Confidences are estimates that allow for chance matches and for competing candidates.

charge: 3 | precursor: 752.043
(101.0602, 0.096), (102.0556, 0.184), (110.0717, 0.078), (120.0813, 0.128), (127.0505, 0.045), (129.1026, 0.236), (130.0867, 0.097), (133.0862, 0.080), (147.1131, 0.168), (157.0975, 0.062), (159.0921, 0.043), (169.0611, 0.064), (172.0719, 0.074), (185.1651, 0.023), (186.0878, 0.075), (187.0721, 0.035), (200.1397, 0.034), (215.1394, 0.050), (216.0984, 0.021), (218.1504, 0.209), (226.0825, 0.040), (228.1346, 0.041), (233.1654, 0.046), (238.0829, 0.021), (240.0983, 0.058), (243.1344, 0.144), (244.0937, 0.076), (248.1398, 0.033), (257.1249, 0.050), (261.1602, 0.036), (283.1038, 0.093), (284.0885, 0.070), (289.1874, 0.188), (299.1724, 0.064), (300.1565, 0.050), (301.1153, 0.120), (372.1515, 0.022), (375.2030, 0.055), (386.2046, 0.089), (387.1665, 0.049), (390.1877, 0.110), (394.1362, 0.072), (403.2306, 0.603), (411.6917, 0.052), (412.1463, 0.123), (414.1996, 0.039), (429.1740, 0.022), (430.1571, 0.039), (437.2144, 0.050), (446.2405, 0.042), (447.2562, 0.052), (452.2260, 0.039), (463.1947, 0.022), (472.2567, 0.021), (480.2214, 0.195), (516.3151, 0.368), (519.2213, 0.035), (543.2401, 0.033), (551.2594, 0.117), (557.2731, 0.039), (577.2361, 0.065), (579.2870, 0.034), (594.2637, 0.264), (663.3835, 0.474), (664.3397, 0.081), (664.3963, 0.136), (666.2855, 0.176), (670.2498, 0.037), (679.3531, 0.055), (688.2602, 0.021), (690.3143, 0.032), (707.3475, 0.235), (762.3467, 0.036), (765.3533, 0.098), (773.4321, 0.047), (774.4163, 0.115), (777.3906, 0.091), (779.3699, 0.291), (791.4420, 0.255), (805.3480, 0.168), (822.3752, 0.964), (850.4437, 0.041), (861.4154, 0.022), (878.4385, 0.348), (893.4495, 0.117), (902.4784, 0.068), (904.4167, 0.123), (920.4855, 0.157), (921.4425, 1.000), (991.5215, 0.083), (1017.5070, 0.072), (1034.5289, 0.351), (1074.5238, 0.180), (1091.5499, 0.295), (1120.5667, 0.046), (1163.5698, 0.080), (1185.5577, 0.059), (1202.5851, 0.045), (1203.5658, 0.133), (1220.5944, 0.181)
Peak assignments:
  147.11 y1
  218.15 y2
  289.19 y3
  403.23 y4
  516.32 y5
  663.38 y6
  791.44 y7
  920.49 y8
  1091.55 y10
  157.10 b1
  480.22 b4
  594.26 b5
  707.35 b6
  822.38 b7
  411.69 b7(2+)
  921.44 b8
  1034.53 b9
  1163.57 b10
  1220.59 b11
  130.09 y1-17
  200.14 y2-18
  386.20 y4-17
  774.42 y7-17
  902.48 y8-18
  1074.52 y10-17
  577.24 b5-17
  805.35 b7-17
  904.42 b8-17
  1017.51 b9-17
  1202.59 b11-18
  1203.57 b11-17
  129.10 a1
  452.23 a4
  679.35 a6
  893.45 a8
  169.06 int. GE-18
  172.07 int. GN
  186.09 int. NA
  187.07 int. GE
  215.14 int. LE-28
  216.10 int. NE-28
  226.08 int. NE-18
  228.13 int. NI
  233.17 int. FI-28
  243.13 int. LE
  244.09 int. NE
  257.12 int. NAA
  261.16 int. FI
  283.10 int. EGN-18
  299.17 int. INA
  300.16 int. LEG
  301.12 int. EGN
  372.15 int. NEQ
  375.20 int. FIN
  414.20 int. LEGN
  429.17 int. GNEQ
  430.16 int. EGNE
  446.24 int. FINA
  519.22 int. NEQF
  102.06 immonium E
  110.07 immonium H
  120.08 immonium F
Candidates:
- (carb)-LGEHNIDVLEGNEQFINAAK | fairly high
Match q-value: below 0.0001
Source protein: Trypsin (P00761)
Location: 58-77
Organism: Sus scrofa
Measured neutral mass: 2253.107 Da
Stretches of unproven order: G2-H4

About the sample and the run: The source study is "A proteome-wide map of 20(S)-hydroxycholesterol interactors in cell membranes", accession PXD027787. Sample origin: Mus musculus. A biotinylated, photoreactive chemoproteomics probe mimicking the osteogenic oxysterol 20(S)-hydroxycholesterol was used to map its protein interactors in membranes of living mouse fibroblasts. Probe pulldowns with competition by 20(S)-hydroxycholesterol and related sterols were quantified by TMT multiplexing or label-free analysis. The sample: strain: NIH3T3; material: cell lysate; extract: biotinylated 20(S)-hydroxycholesterol probe pulldown. The protease here was trypsin. The experiment used HCD for fragmentation.